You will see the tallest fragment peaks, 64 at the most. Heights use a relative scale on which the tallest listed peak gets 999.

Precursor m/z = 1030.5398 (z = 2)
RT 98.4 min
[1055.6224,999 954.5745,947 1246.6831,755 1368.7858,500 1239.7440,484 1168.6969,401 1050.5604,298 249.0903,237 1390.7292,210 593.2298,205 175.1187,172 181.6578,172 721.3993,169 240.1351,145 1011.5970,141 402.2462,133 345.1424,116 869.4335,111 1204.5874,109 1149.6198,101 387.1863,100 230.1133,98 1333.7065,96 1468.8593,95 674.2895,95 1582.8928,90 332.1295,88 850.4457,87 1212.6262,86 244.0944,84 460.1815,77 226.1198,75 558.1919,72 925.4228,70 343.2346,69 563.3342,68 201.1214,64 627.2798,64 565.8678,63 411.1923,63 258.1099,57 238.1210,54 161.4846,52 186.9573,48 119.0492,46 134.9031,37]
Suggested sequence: M[Oxidation]TTQDVEAITPQTLINIR
P(correct): 0.99
Modifications: oxidation on M1; Chemical formula: C87H150N24O31S; Precursor error: +1.5 ppm; Share of listed intensity explained: 57%; From protein: DNA-directed RNA polymerase subunit beta (rpoB, P9WGY9); Position in protein: 404-421; Stretches of unproven order: M1-T2, T3-Q4, P11-I15, N16-I17
Assignments: 175.1187 [y1], 226.1198 [internal PQ], 230.1133 [internal TQ], 244.0944 [internal QD], 249.0903 [b2], 332.1295 [b3-H2O], 345.1424 [internal TQD], 402.2462 [y3], 460.1815 [b4-H2O], 593.2298 [b5], 954.5745 [y8], 1055.6224 [y9], 1168.6969 [y10], 1239.7440 [y11], 1368.7858 [y12], 1582.8928 [y14]
Likely also present: VTGLDADGSPVSIEGTGLFAR [z=2] - 563.3342 [y5], 721.3993 [y7], 850.4457 [y8], 1050.5604 [y10], 1149.6198 [y11], 1246.6831 [y12], 1333.7065 [y13], 1390.7292 [y14]

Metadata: The specimen is from Mycobacterium tuberculosis H37Rv. The digesting enzyme was trypsin. MS instrument: Orbitrap Eclipse.